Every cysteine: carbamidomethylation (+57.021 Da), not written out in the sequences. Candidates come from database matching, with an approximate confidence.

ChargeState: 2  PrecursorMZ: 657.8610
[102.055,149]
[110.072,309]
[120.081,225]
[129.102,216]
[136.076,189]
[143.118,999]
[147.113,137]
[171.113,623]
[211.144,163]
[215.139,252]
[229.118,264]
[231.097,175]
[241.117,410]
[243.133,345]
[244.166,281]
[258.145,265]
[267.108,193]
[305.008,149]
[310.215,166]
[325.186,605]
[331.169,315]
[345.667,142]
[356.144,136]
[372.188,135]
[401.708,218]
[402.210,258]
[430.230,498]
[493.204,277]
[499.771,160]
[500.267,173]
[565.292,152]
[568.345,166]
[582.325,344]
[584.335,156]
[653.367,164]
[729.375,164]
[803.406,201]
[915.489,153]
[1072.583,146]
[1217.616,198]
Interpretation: IEVDLTTIPEGK
Confidence: 0.90
Not ruled out: none found
PTMs: none | Molecular formula: C58H99N13O21 | Calculated monoisotopic mass: 1313.7078 Da | Precursor mass error: -0.3 ppm | Share of listed intensity explained: 17% | Cleavages seen: 3 of 11
Marked peaks:
[102.055,149] "imm(E)"
[110.072,309] "?"
[120.081,225] "?"
[129.102,216] "y1-H2O"
[136.076,189] "?"
[143.118,999] "?"
[147.113,137] "y1"
[171.113,623] "?"
[211.144,163] "?"
[215.139,252] "a2"
[229.118,264] "?"
[231.097,175] "?"
[241.117,410] "?"
[243.133,345] "b2"
[244.166,281] "?"
[258.145,265] "?"
[267.108,193] "?"
[305.008,149] "?"
[310.215,166] "?"
[325.186,605] "?"
[331.169,315] "?"
[345.667,142] "?"
[356.144,136] "?"
[372.188,135] "?"
[401.708,218] "?"
[402.210,258] "?"
[430.230,498] "y4"
[493.204,277] "?"
[499.771,160] "?"
[500.267,173] "?"
[565.292,152] "?"
[568.345,166] "?"
[582.325,344] "?"
[584.335,156] "?"
[653.367,164] "?"
[729.375,164] "?"
[803.406,201] "?"
[915.489,153] "?"
[1072.583,146] "y10"
[1217.616,198] "?"

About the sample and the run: Enzyme: trypsin. Instrument: Q Exactive HF-X (fragmentation by HCD).